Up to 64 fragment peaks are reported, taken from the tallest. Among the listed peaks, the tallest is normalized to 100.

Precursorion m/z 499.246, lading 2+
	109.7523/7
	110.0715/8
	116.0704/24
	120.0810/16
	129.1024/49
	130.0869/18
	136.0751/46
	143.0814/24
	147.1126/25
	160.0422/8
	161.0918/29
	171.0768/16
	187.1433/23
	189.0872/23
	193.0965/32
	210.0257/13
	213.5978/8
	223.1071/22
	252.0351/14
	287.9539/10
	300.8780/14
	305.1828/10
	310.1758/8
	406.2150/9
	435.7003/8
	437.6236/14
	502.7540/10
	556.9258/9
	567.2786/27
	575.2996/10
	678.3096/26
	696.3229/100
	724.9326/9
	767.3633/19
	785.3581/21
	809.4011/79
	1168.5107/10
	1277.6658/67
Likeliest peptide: STIEEQYK (confidence 99%)
PTMs: none | Calculated mass: 996.4764 Da | Explained intensity: 52% | Backbone bonds with an ion: 5 of 7 | From protein: Uncharacterized protein (SAMN05444388_10644, A0A1M5PU15) | Location: 83-90 | Species: Flavobacterium johnsoniae | Measured neutral mass: 996.477 Da
Peak labels:
147.1126: y1
310.1758: y2
567.2786: y4
696.3229: y5
809.4011: y6
189.0872: b2
129.1024: y1-H2O
130.0869: y1-NH3
678.3096: y5-H2O
171.0768: b2-H2O
161.0918: a2
136.0751: immonium Y

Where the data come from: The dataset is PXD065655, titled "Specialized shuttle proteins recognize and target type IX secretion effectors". The sample was prepared from Flavobacterium johnsoniae. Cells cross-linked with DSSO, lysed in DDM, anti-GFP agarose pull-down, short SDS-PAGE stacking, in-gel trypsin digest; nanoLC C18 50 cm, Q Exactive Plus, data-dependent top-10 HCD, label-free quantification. The sample: strain: CJ1827 (streptomycin-resistant derivative of ATCC 17061); material: cell lysate; medium: Casitone Yeast Extract (CYE); extract: anti-GFP co-immunoprecipitation after DSSO cross-linking. The peptides result from digestion with trypsin. Mass spectrometer: Q Exactive Plus. Fragment m/z values are singly charged equivalents where a charge could be assigned, and as recorded otherwise.